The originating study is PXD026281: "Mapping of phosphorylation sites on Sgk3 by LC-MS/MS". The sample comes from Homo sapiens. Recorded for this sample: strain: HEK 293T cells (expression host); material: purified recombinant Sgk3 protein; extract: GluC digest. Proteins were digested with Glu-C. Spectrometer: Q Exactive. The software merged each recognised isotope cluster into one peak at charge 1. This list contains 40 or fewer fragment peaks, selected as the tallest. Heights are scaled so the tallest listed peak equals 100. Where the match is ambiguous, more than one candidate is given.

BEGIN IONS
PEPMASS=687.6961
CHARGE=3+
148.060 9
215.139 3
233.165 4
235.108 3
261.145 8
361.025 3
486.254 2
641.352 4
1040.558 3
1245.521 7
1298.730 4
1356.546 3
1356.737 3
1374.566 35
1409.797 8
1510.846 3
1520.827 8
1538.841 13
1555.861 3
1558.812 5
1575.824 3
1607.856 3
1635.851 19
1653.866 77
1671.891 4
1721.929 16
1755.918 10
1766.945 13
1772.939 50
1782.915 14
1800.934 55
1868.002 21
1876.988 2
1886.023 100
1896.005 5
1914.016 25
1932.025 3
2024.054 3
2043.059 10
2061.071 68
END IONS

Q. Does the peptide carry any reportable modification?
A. No, nothing to report.

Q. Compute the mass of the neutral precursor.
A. 2060.066 Da, found by subtracting 1.00728 from the m/z and multiplying the difference by 3.

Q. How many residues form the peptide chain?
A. 17 residues in total.

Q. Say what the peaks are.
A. 148.060 [y1+ +E], 261.145 [y2+ +L], 1575.824 [y13+], 486.254 [b4+], 1040.558 [b8+], 641.352 [b11++ +LGA], 1409.797 [b12+ +K], 1538.841 [b13+ +E], 1653.866 [b14+ +D], 1800.934 [b15+ +F], 1914.016 [b16+ +L], 1520.827 [b13-H2O+], 1635.851 [b14-H2O+], 1782.915 [b15-H2O+], 1896.005 [b16-H2O+], 215.139 [a2+], 1510.846 [a13+], 1772.939 [a15+], 1886.023 [a16+], 2061.071 [parent+]

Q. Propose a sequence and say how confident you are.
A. LEKDRQNRLGAKEDFLE (prob. 0.99)

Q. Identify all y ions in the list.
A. y1, y2 and y13.